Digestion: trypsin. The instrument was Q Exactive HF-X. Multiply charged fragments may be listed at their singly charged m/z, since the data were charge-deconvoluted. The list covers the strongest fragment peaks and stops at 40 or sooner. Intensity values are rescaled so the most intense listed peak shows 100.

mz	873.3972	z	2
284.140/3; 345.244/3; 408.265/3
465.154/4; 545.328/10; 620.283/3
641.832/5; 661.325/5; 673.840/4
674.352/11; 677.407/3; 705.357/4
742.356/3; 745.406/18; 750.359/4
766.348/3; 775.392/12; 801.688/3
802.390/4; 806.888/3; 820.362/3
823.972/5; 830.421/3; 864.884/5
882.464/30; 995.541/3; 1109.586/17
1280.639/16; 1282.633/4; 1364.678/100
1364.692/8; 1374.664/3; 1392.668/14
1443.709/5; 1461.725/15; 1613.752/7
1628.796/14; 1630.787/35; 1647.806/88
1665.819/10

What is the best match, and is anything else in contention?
{"WPT[Phospho]GDNIHAEHQVR[Label:13C(6)]": "99%"}

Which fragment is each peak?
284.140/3 b_2; 345.244/3 ?; 408.265/3 y_3
465.154/4 b_3; 545.328/10 y_4; 620.283/3 ?
641.832/5 ?; 661.325/5 ?; 673.840/4 ?
674.352/11 ?; 677.407/3 ?; 705.357/4 ?
742.356/3 ?; 745.406/18 y_6; 750.359/4 ?
766.348/3 b_7-98; 775.392/12 ?; 801.688/3 ?
802.390/4 ?; 806.888/3 ?; 820.362/3 ?
823.972/5 ?; 830.421/3 ?; 864.884/5 prec-17^2
882.464/30 y_7; 995.541/3 y_8; 1109.586/17 y_9
1280.639/16 ?; 1282.633/4 ?; 1364.678/100 y_12-98
1364.692/8 ?; 1374.664/3 ?; 1392.668/14 ?
1443.709/5 ?; 1461.725/15 y_13-98; 1613.752/7 ?
1628.796/14 ?; 1630.787/35 ?; 1647.806/88 ?
1665.819/10 ?

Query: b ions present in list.
b2 and b3.

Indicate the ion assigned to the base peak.
m/z 1364.678 corresponds to y_12-98, i.e. the last 12 residues (TGDNIHAEHQVR), charge 1+ after loss of phosphoric acid.